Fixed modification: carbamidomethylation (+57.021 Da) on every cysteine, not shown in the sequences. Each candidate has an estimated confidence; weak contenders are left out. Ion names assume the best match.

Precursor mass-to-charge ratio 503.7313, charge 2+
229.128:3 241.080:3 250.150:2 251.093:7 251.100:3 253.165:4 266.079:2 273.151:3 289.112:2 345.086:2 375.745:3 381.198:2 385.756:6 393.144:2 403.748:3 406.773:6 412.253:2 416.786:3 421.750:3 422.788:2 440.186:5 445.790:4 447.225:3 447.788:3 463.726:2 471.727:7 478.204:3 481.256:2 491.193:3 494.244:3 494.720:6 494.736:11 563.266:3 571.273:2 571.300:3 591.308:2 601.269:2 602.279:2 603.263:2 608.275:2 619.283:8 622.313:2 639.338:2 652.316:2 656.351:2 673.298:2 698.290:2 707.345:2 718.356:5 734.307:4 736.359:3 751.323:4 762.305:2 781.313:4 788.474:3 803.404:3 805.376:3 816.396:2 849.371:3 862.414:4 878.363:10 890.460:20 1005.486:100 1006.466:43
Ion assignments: 619.283 = y_5, 718.356 = y_6 +V, 805.376 = y_7 +S, 862.414 = y_8 +G, 289.112 = b_4, 608.275 = b_7 +VGY, 601.269 = y_5-H2O, 494.720 = precursor-H2O 2+, 1006.466 = precursor
Plausible peptides: {"SGGSVGYDHK": "75%", "another sequence or form": "25%"}
Neutral mass: 1005.448 Da

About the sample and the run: Species sampled: Caulobacter vibrioides NA1000. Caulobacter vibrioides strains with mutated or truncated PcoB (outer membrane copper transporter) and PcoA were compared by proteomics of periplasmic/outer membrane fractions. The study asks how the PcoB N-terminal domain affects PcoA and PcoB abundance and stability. Recorded for this sample: strain: NA1000; medium: PYE. Proteolysis: trypsin. Spectra from timsTOF Pro.